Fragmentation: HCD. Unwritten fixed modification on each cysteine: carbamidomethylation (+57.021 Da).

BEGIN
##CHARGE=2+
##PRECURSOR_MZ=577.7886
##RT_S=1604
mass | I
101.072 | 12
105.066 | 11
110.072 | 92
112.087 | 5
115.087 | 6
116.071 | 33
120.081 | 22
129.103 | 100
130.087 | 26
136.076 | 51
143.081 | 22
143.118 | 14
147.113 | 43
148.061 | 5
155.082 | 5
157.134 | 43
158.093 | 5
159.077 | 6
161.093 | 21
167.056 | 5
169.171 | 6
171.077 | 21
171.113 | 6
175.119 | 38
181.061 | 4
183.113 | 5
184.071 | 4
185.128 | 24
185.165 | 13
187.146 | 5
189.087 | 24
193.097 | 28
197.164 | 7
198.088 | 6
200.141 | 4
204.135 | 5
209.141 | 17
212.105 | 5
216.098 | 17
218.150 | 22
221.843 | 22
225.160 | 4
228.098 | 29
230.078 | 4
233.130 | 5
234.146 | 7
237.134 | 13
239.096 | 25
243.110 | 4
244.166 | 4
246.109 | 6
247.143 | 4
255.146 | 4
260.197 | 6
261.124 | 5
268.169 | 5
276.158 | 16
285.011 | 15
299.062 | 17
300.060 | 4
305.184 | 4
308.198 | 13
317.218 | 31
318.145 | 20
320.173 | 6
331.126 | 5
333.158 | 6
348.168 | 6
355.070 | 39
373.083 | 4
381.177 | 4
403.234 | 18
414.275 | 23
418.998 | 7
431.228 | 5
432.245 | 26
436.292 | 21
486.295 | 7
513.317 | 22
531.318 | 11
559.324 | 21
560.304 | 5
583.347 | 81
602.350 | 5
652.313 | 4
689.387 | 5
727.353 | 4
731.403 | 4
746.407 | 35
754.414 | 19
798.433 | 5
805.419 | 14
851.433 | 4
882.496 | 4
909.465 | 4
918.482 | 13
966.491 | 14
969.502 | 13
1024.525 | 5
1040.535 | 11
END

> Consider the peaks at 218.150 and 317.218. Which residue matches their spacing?
gap=99.068; residue=valine (V); residue mass=99.068

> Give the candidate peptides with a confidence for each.
STGYGSAVN[+0.9840]VAK, probability 99%

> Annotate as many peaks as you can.
* 129.103 = y1-H2O
* 130.087 = y1-NH3
* 136.076 = imm Y
* 147.113 = y1
* 161.093 = a2
* 171.077 = b2-H2O
* 189.087 = b2
* 198.088 = int(GSA-H2O)
* 200.141 = y2-H2O
* 216.098 = int(GSA)
* 218.150 = y2
* 228.098 = b3-H2O
* 246.109 = b3
* 317.218 = y3
* 432.245 = y4
* 531.318 = y5
* 602.350 = y6
* 689.387 = y7
* 746.407 = y8
* 909.465 = y9
* 966.491 = y10

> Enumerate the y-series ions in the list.
y1, y2, y3, y4, y5, y6, y7, y8, y9 and y10.

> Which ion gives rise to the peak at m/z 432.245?
Peak m/z 432.245 -> y4: the last 4 residues (NVAK), charge 1+.